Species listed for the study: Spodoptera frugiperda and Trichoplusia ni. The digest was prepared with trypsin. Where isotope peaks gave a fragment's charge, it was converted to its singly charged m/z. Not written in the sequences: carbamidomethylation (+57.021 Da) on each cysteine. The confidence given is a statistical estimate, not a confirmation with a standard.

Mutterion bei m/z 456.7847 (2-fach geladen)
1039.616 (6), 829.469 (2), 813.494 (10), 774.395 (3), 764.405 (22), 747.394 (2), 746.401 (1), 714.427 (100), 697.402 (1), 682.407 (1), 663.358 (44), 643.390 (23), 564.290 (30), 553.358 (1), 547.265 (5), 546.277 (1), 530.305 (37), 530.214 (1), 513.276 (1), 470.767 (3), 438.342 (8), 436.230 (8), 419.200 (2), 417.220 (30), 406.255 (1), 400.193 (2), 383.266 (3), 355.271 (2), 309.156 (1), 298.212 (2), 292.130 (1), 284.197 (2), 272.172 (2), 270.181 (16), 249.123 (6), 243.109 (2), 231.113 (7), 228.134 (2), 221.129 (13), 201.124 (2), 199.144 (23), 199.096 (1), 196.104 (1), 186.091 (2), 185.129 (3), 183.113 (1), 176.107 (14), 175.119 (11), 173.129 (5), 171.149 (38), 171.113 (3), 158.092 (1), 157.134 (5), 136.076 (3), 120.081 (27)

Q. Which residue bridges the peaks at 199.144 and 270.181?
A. The match is alanine (A): gap 71.037, residue mass 71.037.

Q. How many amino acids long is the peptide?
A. 9 residues long.

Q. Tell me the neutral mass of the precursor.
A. Using (m/z − 1.00728) × 2, the mass is 911.555 Da.

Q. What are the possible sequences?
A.
1. VVALLGNAR | 99%

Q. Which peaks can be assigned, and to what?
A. {"175.119": "y1", "417.220": "y4", "530.305": "y5", "643.390": "y6", "714.427": "y7", "813.494": "y8", "199.144": "b2", "270.181": "b3", "383.266": "b4", "158.092": "y1-NH3", "400.193": "y4-NH3", "513.276": "y5-NH3", "697.402": "y7-NH3", "171.149": "a2", "355.271": "a4", "157.134": "internal-AL-CO", "171.113": "internal-VA", "185.129": "internal-AL", "243.109": "internal-GNA", "284.197": "internal-VAL", "298.212": "internal-ALL"}

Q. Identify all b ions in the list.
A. b2, b3 and b4.

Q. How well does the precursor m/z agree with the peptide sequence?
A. By calculation the m/z is 456.7849, which means an error of -0.4 ppm.

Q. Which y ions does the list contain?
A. y1, y4, y5, y6, y7 and y8.